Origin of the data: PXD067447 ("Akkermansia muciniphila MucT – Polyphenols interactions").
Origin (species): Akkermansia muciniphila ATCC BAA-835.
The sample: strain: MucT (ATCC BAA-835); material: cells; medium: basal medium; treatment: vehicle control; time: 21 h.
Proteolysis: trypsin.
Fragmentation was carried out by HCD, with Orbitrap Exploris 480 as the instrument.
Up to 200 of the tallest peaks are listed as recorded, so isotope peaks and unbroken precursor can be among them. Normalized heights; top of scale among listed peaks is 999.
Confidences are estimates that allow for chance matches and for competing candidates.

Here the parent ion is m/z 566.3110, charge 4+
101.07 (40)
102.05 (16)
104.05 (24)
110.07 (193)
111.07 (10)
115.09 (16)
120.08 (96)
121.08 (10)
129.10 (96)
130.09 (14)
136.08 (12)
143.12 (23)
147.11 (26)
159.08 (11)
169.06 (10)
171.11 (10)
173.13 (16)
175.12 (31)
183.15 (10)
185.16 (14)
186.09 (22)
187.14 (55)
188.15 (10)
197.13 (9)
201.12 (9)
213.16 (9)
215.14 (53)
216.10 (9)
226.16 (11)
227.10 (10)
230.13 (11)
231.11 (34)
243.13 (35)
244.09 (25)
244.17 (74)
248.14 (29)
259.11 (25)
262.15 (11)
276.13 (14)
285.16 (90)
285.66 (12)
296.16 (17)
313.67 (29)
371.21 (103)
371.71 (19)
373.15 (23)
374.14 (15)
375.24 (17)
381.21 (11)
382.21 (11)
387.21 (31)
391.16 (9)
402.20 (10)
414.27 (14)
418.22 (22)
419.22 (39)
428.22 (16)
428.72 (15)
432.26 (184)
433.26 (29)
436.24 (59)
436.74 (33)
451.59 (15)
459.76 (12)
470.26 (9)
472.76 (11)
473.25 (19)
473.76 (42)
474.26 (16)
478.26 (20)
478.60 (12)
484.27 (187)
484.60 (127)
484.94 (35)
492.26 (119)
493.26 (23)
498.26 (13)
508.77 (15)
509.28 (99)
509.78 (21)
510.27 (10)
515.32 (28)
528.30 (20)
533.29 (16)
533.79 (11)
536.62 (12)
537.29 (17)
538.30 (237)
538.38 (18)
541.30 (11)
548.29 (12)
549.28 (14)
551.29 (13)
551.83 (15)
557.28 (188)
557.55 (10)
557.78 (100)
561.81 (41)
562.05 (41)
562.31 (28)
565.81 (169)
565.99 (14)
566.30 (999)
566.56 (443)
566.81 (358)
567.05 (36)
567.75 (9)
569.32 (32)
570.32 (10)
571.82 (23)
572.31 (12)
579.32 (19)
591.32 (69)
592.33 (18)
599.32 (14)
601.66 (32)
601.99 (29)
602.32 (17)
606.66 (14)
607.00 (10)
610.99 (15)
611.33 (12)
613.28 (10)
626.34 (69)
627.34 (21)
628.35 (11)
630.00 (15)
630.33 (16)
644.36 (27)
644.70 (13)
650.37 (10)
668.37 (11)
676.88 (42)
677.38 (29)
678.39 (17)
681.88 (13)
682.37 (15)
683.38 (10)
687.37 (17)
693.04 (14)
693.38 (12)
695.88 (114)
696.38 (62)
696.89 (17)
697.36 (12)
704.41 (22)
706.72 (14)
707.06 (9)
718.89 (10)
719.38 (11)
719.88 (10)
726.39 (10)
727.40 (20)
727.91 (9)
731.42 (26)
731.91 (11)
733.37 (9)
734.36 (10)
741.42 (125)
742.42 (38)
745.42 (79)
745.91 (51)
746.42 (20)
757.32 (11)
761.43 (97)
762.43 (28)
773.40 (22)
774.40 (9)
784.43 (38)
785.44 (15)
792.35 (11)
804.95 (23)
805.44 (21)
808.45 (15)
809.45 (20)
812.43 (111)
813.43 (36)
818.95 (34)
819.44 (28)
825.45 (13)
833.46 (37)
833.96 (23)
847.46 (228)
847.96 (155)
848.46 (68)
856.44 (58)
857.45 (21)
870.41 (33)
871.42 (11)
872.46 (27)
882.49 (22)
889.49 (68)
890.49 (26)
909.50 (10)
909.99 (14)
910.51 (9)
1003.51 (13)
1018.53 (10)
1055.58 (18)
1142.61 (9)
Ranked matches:
  GQEIVREPRPVEVFGHGISR (confident, 99%)
Mods: none | Elemental formula: C99H160N32O29 | Calculated mass: 2261.2029 Da | Precursor error: +5.3 ppm | Matched intensity: 58% | Bond coverage: 12 of 19 | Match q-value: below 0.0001 | Source protein: tRNA pseudouridine synthase B (truB, B2UQ50) | Protein positions: 143-162 | Stretches of unproven order: G1-Q2, E3-I4, V5-E7, P8-R9, P10-E12
Fragment ions: 175.12: y1; 262.15: y2; 375.24: y3; 432.26: y4; 569.32: y5; 285.16: y5 2+; 626.34: y6; 313.67: y6 2+; 773.40: y7; 387.21: y7 2+; 599.32: y11 2+; 484.27: y13 3+; 693.04: y18 3+; 186.09: b2; 428.22: b4; 812.43: b7; 533.29: b9 2+; 695.88: b12 2+; 745.42: b13 2+; 818.95: b14 2+; 847.46: b15 2+; 610.99: b16 3+; 630.00: b17 3+; 492.26: y9-H2O 2+; 668.37: y12-H2O 2+; 909.50: y16-NH3 2+; 169.06: b2-NH3; 687.37: b12-NH3 2+; 784.43: a7; 561.81: prec-H2O 4+; 562.05: prec-NH3 4+; 566.30: prec 4+; 143.12: internal GI-CO; 171.11: internal GI; 173.13: internal IS-CO; 185.16: internal IV-CO; 197.13: internal PV; 201.12: internal IS; 213.16: internal IV; 215.14: internal EI-CO; 227.10: internal EP; 243.13: internal EI; 470.26: internal QEIV; 572.31: internal PVEVF; 579.32: internal PRPVE; 678.39: internal PRPVEV; 101.07: imm Q; 102.05: imm E; 110.07: imm H; 120.08: imm F; 111.07: imm H 13C; 121.08: imm F 13C; 285.66: y5 2+ 13C; 433.26: y4 13C; 484.60: y13 3+ 13C; 484.94: y13 3+ 13C2; 533.79: b9 2+ 13C; 562.31: prec-NH3 4+ 13C; 566.56: prec 4+ 13C; 566.81: prec 4+ 13C2; 570.32: y5 13C; 611.33: b16 3+ 13C; 627.34: y6 13C; 630.33: b17 3+ 13C; 693.38: y18 3+ 13C; 696.38: b12 2+ 13C; 696.89: b12 2+ 13C2; 745.91: b13 2+ 13C; 774.40: y7 13C; 785.44: a7 13C; 813.43: b7 13C; 819.44: b14 2+ 13C; 847.96: b15 2+ 13C; 848.46: b15 2+ 13C2; 909.99: y16-NH3 2+ 13C
Another precursor seems to contribute: QFDPETGLPK, 2+, precursor 566.29. Ions: 147.11: y1; 244.17: y2; 276.13: b2; 391.16: b3; 515.32: y5; 644.36: y6; 741.42: y7; 856.44: y8; 1003.51: y9